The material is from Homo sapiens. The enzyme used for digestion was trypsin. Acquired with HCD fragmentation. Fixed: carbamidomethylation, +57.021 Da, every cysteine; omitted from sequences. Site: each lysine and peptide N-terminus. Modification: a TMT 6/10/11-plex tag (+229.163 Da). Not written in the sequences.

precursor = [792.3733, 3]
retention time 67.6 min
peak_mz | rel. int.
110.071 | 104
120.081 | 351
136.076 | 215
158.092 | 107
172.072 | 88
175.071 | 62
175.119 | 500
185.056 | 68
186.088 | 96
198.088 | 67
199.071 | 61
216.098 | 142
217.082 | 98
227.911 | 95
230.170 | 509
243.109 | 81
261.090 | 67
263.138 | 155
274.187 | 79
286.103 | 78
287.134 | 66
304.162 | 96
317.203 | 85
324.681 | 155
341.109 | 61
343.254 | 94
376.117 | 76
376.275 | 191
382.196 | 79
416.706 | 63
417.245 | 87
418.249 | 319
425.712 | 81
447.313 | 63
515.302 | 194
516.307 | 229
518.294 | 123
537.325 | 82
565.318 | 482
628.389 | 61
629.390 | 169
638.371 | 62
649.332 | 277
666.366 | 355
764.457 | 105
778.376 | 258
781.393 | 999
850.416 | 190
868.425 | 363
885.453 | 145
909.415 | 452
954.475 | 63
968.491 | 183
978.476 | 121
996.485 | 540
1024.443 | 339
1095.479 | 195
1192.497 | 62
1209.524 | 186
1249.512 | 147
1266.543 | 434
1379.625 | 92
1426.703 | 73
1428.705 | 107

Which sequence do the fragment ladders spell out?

The neutral mass is 2374.098 Da for the 3+ precursor at m/z 792.3733.

y ions in order from the C-terminus, measured from water plus a proton (19.018):
y1 175.119: +156.101 = R
y2 304.162: +129.043 = E
y3 417.245: +113.083 = L/I
y4 518.294: +101.049 = T
y5 649.332: +131.038 = M
y6 778.376: +129.044 = E
y7 909.415: +131.039 = M
y8 1024.443: +115.028 = D
y9 1095.479: +71.036 = A
y10 1209.524: +114.045 = N
y11 1266.543: +57.019 = G
y12 1379.625: +113.082 = L/I
From the last y ion to the intact peptide (MH+): 995.48 = an unresolved gap

b ions: N-terminus first, starting mass one proton (1.007):
b1 317.203: +316.196 = S with the terminal +229.16
b2 418.249: +101.046 = T
b3 565.318: +147.069 = F
b4 666.366: +101.048 = T
b5 781.393: +115.027 = D
b6 868.425: +87.032 = S
b7 996.485: +128.060 = Q

For the matched peptide, STFTDSQLGNADMEMTLER, the calculated mass is 2374.098 Da. The mass differences alone cannot distinguish L from I.

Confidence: firm
Peak assignments:
m/z 120.08: Imm-F
m/z 158.09: y1-NH3
m/z 172.07: int. GN
m/z 175.12: y1
m/z 186.09: int. NA
m/z 198.09: int. SQ-H2O
m/z 199.07: int. TD-H2O
m/z 216.10: int. SQ
m/z 217.08: int. TD
m/z 230.17: tag ion
m/z 243.11: int. GNA
m/z 261.09: int. ME
m/z 287.13: y2-NH3
m/z 304.16: y2
m/z 317.20: b1
m/z 376.12: int. DME
m/z 417.25: y3
m/z 418.25: b2
m/z 518.29: y4
m/z 537.33: a3
m/z 565.32: b3
m/z 638.37: a4
m/z 649.33: y5
m/z 666.37: b4
m/z 778.38: y6
m/z 781.39: b5
m/z 850.42: b6-H2O
m/z 868.43: b6
m/z 909.42: y7
m/z 968.49: a7
m/z 978.48: b7-H2O
m/z 996.49: b7
m/z 1024.44: y8
m/z 1095.48: y9
m/z 1192.50: y10-NH3
m/z 1209.52: y10
m/z 1249.51: y11-NH3
m/z 1266.54: y11
m/z 1379.63: y12